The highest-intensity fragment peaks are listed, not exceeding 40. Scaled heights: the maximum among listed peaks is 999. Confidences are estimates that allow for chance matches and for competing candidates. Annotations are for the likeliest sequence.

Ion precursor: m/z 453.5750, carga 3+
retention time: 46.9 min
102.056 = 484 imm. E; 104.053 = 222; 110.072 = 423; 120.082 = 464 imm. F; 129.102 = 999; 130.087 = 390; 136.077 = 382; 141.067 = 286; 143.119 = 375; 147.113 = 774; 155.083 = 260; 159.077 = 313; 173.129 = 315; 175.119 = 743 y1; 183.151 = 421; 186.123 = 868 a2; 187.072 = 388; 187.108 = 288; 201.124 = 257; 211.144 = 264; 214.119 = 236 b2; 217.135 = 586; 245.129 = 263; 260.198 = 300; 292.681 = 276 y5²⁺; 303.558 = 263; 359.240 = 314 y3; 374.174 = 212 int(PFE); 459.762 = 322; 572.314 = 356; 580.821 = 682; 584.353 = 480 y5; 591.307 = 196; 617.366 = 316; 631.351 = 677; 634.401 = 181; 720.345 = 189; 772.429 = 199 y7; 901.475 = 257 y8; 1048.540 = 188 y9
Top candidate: NVPFETSPQAIR (99%)
Elemental formula: C60H95N17O19 | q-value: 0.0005 | Source protein: Two pore channel 3 (TPC3, C4IXV8) | Residues: 44-55 | Observed mass: 1357.703 Da

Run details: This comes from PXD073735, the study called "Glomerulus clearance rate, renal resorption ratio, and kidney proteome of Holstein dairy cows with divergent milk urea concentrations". In terms of species, the sample is from Bos taurus. Protease used: trypsin. Recorded on Q Exactive HF.